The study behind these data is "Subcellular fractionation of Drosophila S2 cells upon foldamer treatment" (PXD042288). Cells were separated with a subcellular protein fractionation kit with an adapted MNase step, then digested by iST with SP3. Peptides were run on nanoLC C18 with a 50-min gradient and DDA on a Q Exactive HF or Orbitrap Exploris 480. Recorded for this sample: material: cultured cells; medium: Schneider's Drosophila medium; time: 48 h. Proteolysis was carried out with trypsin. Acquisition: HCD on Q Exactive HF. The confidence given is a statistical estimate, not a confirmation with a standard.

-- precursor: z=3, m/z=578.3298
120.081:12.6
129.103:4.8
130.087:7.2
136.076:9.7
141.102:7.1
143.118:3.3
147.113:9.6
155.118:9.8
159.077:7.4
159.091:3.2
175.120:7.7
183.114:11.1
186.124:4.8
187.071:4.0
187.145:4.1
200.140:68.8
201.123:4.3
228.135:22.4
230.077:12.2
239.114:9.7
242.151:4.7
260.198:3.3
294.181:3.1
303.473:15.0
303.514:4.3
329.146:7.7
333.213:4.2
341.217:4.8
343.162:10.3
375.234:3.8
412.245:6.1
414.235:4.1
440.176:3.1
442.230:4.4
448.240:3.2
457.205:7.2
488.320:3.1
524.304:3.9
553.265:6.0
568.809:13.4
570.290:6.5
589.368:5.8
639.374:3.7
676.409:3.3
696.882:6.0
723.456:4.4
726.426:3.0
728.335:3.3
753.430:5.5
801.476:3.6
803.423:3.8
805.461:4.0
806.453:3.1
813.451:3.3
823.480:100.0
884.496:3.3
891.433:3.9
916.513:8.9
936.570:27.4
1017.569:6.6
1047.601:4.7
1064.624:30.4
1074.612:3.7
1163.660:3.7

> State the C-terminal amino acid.
Arginine, symbol R.

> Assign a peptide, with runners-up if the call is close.
NIIDNVQLPHTLLSR
Probability correct: 99%

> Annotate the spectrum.
175.120 = y1, 183.114 = internal-LS-18, 200.140 = a2, 201.123 = internal-LS, 228.135 = b2, 230.077 = internal-DN, 239.114 = internal-HT, 242.151 = internal-QL, 329.146 = internal-DNV, 341.217 = b3, 343.162 = internal-IDN, 375.234 = y3, 412.245 = y7^2, 442.230 = internal-IDNV, 457.205 = internal-DNVQ, 488.320 = y4, 524.304 = y9-17^2, 553.265 = b5-17, 570.290 = b5, 589.368 = y5, 639.374 = y11^2, 696.882 = y12^2, 726.426 = y6, 753.430 = y13^2, 805.461 = y7-18, 806.453 = y7-17, 823.480 = y7, 936.570 = y8, 1047.601 = y9-17, 1064.624 = y9

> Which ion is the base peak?
The ion y7 gives the peak at m/z 823.480; it corresponds to the last 7 residues (PHTLLSR), charge 1+.